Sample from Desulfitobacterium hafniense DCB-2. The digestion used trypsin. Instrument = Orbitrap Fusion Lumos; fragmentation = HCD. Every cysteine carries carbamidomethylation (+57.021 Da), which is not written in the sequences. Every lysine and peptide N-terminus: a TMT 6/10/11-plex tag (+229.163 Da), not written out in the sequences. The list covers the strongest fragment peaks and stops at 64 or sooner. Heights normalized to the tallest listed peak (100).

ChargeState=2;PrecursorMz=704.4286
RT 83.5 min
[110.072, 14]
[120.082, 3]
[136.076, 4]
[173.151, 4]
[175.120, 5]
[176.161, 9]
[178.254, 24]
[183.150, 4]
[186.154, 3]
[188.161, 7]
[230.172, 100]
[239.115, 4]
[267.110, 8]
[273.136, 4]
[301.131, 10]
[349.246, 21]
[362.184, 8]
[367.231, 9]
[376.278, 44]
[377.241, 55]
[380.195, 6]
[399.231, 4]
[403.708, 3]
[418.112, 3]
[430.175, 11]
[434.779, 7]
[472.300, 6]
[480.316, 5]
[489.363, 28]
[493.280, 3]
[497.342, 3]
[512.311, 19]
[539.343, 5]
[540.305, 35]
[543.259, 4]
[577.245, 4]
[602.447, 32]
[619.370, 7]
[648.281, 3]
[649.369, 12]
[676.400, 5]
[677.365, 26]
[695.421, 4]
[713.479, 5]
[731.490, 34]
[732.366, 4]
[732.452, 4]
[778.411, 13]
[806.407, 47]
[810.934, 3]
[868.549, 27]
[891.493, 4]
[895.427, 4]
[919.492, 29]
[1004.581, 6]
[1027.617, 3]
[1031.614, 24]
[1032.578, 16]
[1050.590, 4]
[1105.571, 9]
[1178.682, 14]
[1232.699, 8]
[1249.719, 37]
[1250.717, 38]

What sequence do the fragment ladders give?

The neutral mass is 1406.843 Da for the 2+ precursor at m/z 704.4286.

The y ladder begins at 19.018 (water plus a proton) and is read from the C-terminus:
y1 376.278: +357.260 = K(+229.16)
y2 489.363: +113.085 = L/I
y3 602.447: +113.084 = L/I
y4 731.490: +129.043 = E
y5 868.549: +137.059 = H
y6 1031.614: +163.065 = Y
The whole peptide (MH+) lies 376.24 above the last y ion, matching F with the terminal +229.16

b ions read from the N-terminal end; the starting point is a proton (1.007):
b1 377.241: +376.234 = F with the terminal +229.16
b2 540.305: +163.064 = Y
b3 677.365: +137.060 = H
b4 806.407: +129.042 = E
b5 919.492: +113.085 = L/I
b6 1032.578: +113.086 = L/I
Delta mass, final b ion to full peptide (MH+ minus water): 357.26 = K(+229.16)

Peptide: FYHELLK | calculated mass: 1406.833 Da. Caveat: nothing in these steps tells L from I.

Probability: 99%
Peak assignments: 230.172 (intact tag); 377.241 (b1); 806.407 (b4); 376.278 (y1); 540.305 (b2); 731.490 (y4); 602.447 (y3); 919.492 (b5); 489.363 (y2); 868.549 (y5); 677.365 (b3); 1031.614 (y6); 349.246 (a1); 512.311 (a2); 1032.578 (b6); 110.072 (imm(H)); 778.411 (a4); 649.369 (a3); 430.175 (int. YHE); 301.131 (int. YH); 267.110 (int. HE); 362.184 (int. HEL-H2O); 434.779 (y5++); 1004.581 (a6); 380.195 (int. HEL); 713.479 (y4-H2O); 239.115 (int. HE-CO); 273.136 (int. YH-CO); 543.259 (int. YHEL); 136.076 (imm(Y)); 891.493 (a5); 695.421 (parent-H2O++); 493.280 (int. HELL); 403.708 (b4++); 120.082 (imm(F))